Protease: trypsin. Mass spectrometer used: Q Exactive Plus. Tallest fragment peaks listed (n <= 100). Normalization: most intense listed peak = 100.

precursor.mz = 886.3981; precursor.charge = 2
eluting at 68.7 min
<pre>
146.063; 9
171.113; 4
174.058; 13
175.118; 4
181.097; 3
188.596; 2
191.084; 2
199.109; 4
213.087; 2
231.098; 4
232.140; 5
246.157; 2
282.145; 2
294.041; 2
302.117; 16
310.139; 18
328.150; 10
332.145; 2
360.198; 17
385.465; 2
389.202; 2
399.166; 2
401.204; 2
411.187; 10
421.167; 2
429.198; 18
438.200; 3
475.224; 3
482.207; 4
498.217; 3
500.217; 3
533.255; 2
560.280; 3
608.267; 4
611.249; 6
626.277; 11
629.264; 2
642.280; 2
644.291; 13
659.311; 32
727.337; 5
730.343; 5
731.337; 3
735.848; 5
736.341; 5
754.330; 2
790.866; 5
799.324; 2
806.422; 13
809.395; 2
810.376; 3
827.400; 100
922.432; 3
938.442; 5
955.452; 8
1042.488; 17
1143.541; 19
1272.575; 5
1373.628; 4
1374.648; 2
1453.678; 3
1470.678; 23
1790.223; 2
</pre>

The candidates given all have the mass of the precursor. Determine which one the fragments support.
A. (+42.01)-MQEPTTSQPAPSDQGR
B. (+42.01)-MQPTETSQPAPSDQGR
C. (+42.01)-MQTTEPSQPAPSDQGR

Candidate B, (+42.01)-MQPTETSQPAPSDQGR. Count of matched b and y ions: 15 for A, 19 for B and 13 for C.

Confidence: almost certain, 99%
Assignments: 827.400 y8 | 659.311 y6 | 1470.678 y14 | 1143.541 y11 | 429.198 int PTET | 310.139 int PTE-18 | 360.198 y3 | 1042.488 y10 | 302.117 b2 | 174.058 b1 | 644.291 int PTETSQ | 328.150 int PTE | 146.063 a1 | 955.452 y9 | 611.249 b5-18 | 735.848 y14(2+) | 232.140 y2 | 790.866 y15-18(2+) | 938.442 y9-17 | 730.343 y7 | 1272.575 y12 | 727.337 y14-17(2+) | 175.118 y1 | 482.207 b4-18 | 1373.628 y13 | 231.098 int TE | 171.113 int PT-28 | 199.109 int PT | 181.097 int PT-18 | 500.217 b4 | 810.376 y8-17 | 475.224 y4 | 809.395 y8-18 | 799.324 b7-18 | 642.280 y6-17 | 629.264 b5 | 399.166 b3 | 332.145 int TET | 213.087 int TE-18